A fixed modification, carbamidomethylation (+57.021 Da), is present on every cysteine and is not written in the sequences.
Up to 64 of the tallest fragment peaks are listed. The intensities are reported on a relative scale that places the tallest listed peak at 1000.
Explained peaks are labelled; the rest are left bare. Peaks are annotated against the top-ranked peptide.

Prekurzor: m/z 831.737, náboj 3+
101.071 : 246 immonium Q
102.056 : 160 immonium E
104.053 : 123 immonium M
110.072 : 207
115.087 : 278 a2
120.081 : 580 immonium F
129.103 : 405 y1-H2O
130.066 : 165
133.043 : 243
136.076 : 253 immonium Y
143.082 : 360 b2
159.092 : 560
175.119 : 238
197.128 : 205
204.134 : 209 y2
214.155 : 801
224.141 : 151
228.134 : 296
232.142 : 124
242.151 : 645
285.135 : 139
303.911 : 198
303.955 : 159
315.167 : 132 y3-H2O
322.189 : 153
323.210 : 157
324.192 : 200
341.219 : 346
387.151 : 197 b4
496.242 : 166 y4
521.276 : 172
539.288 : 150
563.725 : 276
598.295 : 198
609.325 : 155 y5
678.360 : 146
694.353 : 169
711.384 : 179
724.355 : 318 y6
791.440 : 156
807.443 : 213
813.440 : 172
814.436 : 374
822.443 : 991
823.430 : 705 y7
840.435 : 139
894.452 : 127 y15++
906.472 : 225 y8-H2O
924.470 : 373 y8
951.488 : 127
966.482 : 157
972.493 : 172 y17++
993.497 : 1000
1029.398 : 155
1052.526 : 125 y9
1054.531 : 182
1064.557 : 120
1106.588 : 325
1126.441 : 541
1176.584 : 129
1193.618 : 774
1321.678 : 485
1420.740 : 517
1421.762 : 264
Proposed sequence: AAEDYGVIKTDMFQTVDLYEGK - very strong
Molecular formula: C111H169N25O38S; Monoisotopic mass: 2492.1781 Da; Explained intensity: 29%; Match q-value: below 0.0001; Source protein: Transgelin (Tagln, P37804); Position in protein: 100-121

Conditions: The sample was sourced from Mus musculus. Recorded for this sample: genotype: wild type; health: healthy. Protease used: trypsin. Setup: Q Exactive HF-X, HCD.